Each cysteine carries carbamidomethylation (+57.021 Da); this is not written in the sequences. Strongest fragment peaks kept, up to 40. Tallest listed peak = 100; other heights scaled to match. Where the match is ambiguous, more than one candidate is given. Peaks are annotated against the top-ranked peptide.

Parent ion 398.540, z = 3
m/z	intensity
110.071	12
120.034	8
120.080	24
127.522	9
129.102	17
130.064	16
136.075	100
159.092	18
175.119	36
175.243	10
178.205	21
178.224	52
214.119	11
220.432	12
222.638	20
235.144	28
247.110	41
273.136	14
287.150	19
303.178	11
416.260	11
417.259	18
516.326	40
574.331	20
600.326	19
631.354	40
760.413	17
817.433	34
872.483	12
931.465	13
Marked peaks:
y1: 175.119
y2: 417.259
y3: 516.326
y4: 631.354
y5: 817.433
y6: 931.465
a2: 235.144
imm. Y: 136.075
imm. W: 159.092
Match: VYNWDVK[GG]R
Confidence: 0.99
Elemental formula: C54H80N16O15
Theoretical neutral mass: 1192.5989 Da
Explained intensity: 47%
Bonds covered: 6 of 7
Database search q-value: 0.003
Source protein: Prefoldin subunit 3 (VBP1, P61758)
Residues: 179-186
Measured neutral mass: 1192.598 Da
Order taken from the database: V1-Y2

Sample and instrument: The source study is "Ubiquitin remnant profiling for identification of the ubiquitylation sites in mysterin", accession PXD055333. The sample comes from Homo sapiens. Experimental condition: strain: HEK293T; material: cells; genotype: mysterin RING finger and RZ finger mutant (H4014N/H4509A) overexpression; extract: K-ε-GG ubiquitin remnant peptide enrichment. Peptides were produced with trypsin as the protease. Peptides were fragmented with HCD and the spectra were recorded on Orbitrap Fusion Lumos.